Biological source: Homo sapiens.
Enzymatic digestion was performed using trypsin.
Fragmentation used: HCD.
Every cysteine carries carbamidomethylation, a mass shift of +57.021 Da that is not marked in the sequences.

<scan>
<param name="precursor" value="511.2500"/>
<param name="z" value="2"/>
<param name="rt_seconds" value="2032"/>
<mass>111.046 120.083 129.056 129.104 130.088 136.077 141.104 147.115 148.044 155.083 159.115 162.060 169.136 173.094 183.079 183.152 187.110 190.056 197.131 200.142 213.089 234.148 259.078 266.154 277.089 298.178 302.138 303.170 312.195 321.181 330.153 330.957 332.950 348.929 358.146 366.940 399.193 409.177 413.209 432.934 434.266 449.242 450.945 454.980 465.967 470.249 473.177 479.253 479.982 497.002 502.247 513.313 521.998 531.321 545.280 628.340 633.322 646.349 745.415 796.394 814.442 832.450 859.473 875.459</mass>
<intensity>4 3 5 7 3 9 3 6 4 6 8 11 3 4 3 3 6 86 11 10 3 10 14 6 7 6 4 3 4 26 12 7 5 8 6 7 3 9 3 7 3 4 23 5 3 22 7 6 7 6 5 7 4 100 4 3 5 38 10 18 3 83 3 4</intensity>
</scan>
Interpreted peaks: y1 = 147.115; y2 = 234.148; y3 = 321.181; y4 = 434.266; y5 = 531.321; y6 = 646.349; y7 = 745.415; y8 = 832.450; b1 = 190.056; b2 = 277.089; y1-H2O = 129.104; y1-NH3 = 130.088; y3-H2O = 303.170; y5-H2O = 513.313; y6-H2O = 628.340; y8-H2O = 814.442; b2-CH4SO = 213.089; b2-H2O = 259.078; b3-H2O = 358.146; b4-H2O = 473.177; a1 = 162.060; prec-CH4SO++ = 479.253; prec-H2O++ = 502.247; internal SV-CO = 159.115; internal SV = 187.110; internal PLS = 298.178; internal SVD = 302.138; internal SVDP = 399.193; internal DPLS = 413.209
Interpretation: [Acetyl]-M[Oxidation]SVDPLSSK - high, 99%
Modifications: acetylation on the N-terminus and oxidation on M1
Calculated monoisotopic mass: 1020.4798 Da
Mass error: +5.6 ppm
Share of listed intensity explained: 66%
Protein's organism: Homo sapiens
Precursor neutral mass: 1020.485 Da
Residues the ladder does not order: none